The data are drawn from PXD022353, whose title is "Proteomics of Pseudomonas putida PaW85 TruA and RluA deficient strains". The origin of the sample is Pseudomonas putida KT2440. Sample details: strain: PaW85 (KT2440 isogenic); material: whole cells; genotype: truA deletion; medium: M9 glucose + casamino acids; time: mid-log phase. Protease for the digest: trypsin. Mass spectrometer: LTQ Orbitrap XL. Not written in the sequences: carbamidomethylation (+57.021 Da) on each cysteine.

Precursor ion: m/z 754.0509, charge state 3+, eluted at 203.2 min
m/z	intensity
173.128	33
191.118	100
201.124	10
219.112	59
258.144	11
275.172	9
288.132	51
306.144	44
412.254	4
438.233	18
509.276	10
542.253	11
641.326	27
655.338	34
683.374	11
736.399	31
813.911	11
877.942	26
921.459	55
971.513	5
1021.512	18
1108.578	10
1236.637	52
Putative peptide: AFSLSGAYNIGAHTFTLAYQK, probability 99%
PTMs: none
Chemical formula: C105H154N26O30
Monoisotopic mass: 2259.1324 Da
Matched intensity: 82%
Bonds covered: 11 of 20
Protein: Basic-amino-acid specific porin OprD (oprD, Q88NK1)
Position in protein: 272-292
Precursor neutral mass: 2259.131 Da
Residues whose order the peaks leave open: A1-F2, G6-A7, Y8-I10, G11-A12, T14-L17, Q20-K21
Fragment assignments: 173.128 -> internal-SL-CO | 191.118 -> a2 | 201.124 -> internal-SL | 219.112 -> b2 | 258.144 -> y2-NH3 | 275.172 -> y2 | 288.132 -> b3-H2O | 306.144 -> b3 | 438.233 -> y3 | 509.276 -> y4 | 813.911 -> y14^2+ | 877.942 -> y16^2+ | 921.459 -> y17^2+ | 971.513 -> y8 | 1021.512 -> y19^2+ | 1108.578 -> y9 | 1236.637 -> y11